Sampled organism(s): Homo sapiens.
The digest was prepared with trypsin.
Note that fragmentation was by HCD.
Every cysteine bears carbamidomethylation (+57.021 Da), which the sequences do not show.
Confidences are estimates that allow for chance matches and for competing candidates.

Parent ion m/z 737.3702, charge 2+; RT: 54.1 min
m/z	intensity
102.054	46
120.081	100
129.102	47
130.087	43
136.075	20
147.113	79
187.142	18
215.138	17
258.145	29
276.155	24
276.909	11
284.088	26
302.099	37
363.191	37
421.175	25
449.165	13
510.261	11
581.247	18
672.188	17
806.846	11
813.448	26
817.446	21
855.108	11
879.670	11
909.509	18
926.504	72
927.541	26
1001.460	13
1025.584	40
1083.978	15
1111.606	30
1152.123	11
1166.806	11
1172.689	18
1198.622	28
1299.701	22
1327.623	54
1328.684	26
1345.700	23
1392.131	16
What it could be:
  EGDFVLRFFSEK (0.99)
Mods: none
Elemental formula: C69H100N16O20
Precursor error: -2.8 ppm
Explained intensity: 61%
Protein's organism: Homo sapiens
Observed mass: 1472.726 Da
Stretches of unproven order: E1-D3, L6-F8
Fragment annotation:
Imm-F	120.081
y1	147.113
y7	926.504
b11	1327.623
y1-H2O	129.102
a1	102.054
y1-NH3	130.087
y8	1025.584
b3	302.099
y3	363.191
y2-H2O	258.145
b3-H2O	284.088
a4	421.175
y2	276.155
b4	449.165
y4	510.261